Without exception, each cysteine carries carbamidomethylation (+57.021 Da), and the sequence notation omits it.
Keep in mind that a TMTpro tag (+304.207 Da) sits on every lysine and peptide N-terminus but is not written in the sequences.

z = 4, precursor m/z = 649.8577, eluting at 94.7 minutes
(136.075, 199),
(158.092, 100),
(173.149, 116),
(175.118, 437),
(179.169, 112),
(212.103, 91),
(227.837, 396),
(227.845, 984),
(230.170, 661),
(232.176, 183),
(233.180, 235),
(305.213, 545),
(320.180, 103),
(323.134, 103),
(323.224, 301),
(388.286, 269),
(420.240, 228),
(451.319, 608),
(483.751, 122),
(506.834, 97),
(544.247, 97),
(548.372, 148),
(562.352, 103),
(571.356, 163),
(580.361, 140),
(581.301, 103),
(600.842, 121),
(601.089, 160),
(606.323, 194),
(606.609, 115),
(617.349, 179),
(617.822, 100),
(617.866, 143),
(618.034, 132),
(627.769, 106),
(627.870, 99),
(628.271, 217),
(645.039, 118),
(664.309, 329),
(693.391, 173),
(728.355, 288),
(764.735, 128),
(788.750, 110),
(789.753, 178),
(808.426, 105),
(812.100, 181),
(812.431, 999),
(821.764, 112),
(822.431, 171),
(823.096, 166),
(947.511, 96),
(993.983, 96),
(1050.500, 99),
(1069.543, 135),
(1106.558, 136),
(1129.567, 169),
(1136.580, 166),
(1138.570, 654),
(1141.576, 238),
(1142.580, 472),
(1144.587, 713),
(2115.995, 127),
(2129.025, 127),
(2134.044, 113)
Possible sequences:
* DEDKDEDEKEK (confidence 0.99)
Modified residues: only the fixed ones; Chemical formula: C86[13C]28H186N18[15N]8O40; Precursor error: -0.2 ppm; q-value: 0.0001; Protein: Ubiquitin-protein ligase E3A (UBE3A, Q05086); Protein positions: 185-195; Species: Homo sapiens; Measured neutral mass: 2595.402 Da
Peak annotations: {"451.32": "y1 +K", "580.36": "y2 +E", "506.83": "y3++ +K", "571.36": "y4++ +E", "693.39": "y6++ +ED", "645.04": "y8+++ +KD", "420.24": "b1 +D", "664.31": "b3 +ED", "606.32": "b5++ +KD", "728.36": "b7++ +ED", "562.35": "y2-H2O", "305.21": "intact tag"}

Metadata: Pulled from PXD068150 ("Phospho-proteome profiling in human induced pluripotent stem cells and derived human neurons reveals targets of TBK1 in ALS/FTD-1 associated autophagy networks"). Sample: Homo sapiens. Recorded for this sample: method: TMTpro 18-plex, Orbitrap HCD MS2. Digestion enzyme: trypsin. Fragmentation method: HCD.